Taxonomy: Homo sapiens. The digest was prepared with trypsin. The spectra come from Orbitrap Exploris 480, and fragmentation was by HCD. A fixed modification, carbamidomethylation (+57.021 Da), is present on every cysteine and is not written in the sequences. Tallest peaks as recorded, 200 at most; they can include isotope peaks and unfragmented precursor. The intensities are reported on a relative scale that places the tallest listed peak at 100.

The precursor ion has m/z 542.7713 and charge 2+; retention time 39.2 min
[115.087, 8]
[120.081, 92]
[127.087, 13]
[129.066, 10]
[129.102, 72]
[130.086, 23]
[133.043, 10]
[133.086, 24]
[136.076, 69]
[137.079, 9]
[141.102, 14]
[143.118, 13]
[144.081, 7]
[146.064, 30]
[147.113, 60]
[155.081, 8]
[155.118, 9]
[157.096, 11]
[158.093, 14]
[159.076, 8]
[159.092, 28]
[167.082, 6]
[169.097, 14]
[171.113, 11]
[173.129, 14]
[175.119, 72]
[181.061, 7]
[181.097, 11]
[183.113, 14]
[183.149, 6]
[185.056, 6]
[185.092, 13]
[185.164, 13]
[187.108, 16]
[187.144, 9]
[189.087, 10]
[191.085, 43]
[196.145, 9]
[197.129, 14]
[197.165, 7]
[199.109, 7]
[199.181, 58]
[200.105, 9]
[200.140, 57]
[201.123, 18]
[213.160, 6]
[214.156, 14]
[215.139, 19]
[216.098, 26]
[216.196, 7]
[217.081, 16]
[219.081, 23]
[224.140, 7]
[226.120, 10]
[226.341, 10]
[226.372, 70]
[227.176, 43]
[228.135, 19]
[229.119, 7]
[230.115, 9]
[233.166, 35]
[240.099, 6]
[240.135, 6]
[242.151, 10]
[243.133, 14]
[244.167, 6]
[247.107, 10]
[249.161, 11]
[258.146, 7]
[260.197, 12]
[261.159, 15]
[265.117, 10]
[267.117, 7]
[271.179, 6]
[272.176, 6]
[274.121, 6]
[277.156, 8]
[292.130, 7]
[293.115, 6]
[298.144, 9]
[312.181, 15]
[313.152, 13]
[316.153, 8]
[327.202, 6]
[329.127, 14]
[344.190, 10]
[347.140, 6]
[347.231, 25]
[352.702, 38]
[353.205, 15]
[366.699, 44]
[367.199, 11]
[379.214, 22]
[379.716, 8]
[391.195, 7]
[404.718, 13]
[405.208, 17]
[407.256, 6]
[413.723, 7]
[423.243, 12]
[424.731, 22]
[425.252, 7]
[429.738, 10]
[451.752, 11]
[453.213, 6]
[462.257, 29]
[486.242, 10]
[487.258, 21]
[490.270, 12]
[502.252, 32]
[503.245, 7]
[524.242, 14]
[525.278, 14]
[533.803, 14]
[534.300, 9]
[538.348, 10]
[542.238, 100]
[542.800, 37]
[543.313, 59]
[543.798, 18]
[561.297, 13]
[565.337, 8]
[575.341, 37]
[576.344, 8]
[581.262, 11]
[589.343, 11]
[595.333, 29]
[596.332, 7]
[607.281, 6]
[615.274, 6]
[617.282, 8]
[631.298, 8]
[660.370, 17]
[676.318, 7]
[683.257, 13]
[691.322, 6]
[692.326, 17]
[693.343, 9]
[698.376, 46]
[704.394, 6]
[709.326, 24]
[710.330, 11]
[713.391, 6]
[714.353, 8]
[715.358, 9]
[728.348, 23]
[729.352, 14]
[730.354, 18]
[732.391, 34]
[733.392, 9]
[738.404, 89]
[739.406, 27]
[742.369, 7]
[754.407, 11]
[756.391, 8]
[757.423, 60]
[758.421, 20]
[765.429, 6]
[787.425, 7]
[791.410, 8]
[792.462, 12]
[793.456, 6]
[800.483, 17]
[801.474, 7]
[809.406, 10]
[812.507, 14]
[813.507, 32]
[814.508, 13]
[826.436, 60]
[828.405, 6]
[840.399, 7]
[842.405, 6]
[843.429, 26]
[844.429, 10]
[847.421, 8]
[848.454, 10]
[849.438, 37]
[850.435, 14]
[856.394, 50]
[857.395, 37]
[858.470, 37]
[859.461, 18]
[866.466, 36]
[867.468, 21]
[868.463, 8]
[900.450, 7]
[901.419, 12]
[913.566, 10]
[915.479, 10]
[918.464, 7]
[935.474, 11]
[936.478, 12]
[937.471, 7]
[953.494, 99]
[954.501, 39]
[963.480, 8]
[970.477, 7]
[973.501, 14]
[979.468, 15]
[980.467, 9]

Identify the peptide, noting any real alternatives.
#1 MSQYLDSLK (99%)

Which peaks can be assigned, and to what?
m/z 953.494: y_8
m/z 738.404: y_6
m/z 129.102: y_1-H2O
m/z 136.076: Y immonium
m/z 147.113: y_1
m/z 191.085: a_2
m/z 954.501: y_8 isotope
m/z 575.341: y_5
m/z 849.438: y_7-NH3
m/z 866.466: y_7
m/z 462.257: y_4
m/z 739.406: y_6 isotope
m/z 347.231: y_3
m/z 219.081: b_2
m/z 130.086: y_1-NH3
m/z 424.731: y_7-H2O 2+
m/z 867.468: y_7 isotope
m/z 850.435: y_7-NH3 isotope
m/z 329.127: b_3-H2O
m/z 260.197: y_2
m/z 936.478: y_8-NH3
m/z 935.474: y_8-H2O
m/z 848.454: y_7-H2O
m/z 137.079: Y immonium isotope
m/z 576.344: y_5 isotope
m/z 316.153: internal LDS
m/z 347.140: b_3

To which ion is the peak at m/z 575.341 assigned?
mz=575.341; ion=y_5; description=the last 5 residues (LDSLK), charge 1+